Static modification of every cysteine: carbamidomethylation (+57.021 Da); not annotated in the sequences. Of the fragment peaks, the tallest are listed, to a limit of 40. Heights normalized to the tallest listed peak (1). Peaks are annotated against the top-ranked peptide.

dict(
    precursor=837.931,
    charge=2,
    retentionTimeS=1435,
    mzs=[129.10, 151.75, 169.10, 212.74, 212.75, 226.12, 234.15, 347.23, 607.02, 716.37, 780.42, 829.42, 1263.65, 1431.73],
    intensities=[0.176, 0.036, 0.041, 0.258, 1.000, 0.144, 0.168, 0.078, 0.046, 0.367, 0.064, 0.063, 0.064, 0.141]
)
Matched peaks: 234.15 [y2 +SK], 347.23 [y3 +I], 1263.65 [y11], 1431.73 [y13 +PA], 716.37 [y13^2], 780.42 [y14^2 +K], 129.10 [y1-H2O], 226.12 [b2-H2O], 829.42 [p-NH3^2], 169.10 [internal-PA]
Ranking:
- DKPASENSEEKLISK 0.90
Elemental formula: C70H119N19O28; Calculated monoisotopic mass: 1673.8472 Da; Matched intensity: 49%; From protein: AT-rich interactive domain-containing protein 1A (ARID1A, O14497); Taxon: Homo sapiens

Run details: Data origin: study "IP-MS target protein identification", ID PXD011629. The sample: material: SDS-PAGE gel band of immunoprecipitate; treatment: immunoprecipitation with monoclonal antibody; extract: antibody pull-down, in-gel digest. For digestion, trypsin was used. Fragmentation used: HCD.